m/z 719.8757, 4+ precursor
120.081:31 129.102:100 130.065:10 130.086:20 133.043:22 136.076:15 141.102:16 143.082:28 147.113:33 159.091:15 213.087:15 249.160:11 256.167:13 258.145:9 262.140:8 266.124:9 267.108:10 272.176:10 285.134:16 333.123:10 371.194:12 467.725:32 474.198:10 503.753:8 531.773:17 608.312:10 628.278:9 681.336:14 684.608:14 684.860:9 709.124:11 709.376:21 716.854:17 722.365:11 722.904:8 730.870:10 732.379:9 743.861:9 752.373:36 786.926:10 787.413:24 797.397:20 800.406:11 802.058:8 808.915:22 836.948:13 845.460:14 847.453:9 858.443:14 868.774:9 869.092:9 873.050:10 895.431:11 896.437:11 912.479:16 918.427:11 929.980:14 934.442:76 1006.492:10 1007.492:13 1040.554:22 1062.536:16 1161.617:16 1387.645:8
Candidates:
- (carb)-VLQEHFPSSVHQALVVKPDNFWQK [75%]
Observed mass: 2875.474 Da
Fragment matches: y1 = 147.113; y5 = 722.365; y7 = 934.442; y7(2+) = 467.725; y8 = 1062.536; y8(2+) = 531.773; y9 = 1161.617; y12(2+) = 722.904; y13(2+) = 786.926; y18(2+) = 1040.554; b1 = 143.082; b2 = 256.167; b6 = 797.397; b12(2+) = 716.854; b13(2+) = 752.373; b14(2+) = 808.915; b15(2+) = 858.443; y1-H2O = 129.102; y1-NH3 = 130.086; y2-NH3 = 258.145; b13-NH3(2+) = 743.861; b14-NH3(2+) = 800.406; int PD = 213.087; int HQ = 266.124; int EH = 267.108; int HF = 285.134; int LQE = 371.194; int PDNF = 474.198; F immonium = 120.081; W immonium = 159.091

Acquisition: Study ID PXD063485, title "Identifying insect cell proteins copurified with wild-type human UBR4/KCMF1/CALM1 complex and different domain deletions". The sample comes from Trichoplusia ni. Conditions of this sample: strain: High Five cells; material: purified recombinant human UBR4/KCMF1/CALM1 complex with copurified insect proteins; extract: HisTrap affinity and size-exclusion purification. The sample was digested using trypsin. The mass spectrometer used was Orbitrap Exploris 480, with HCD as the fragmentation method.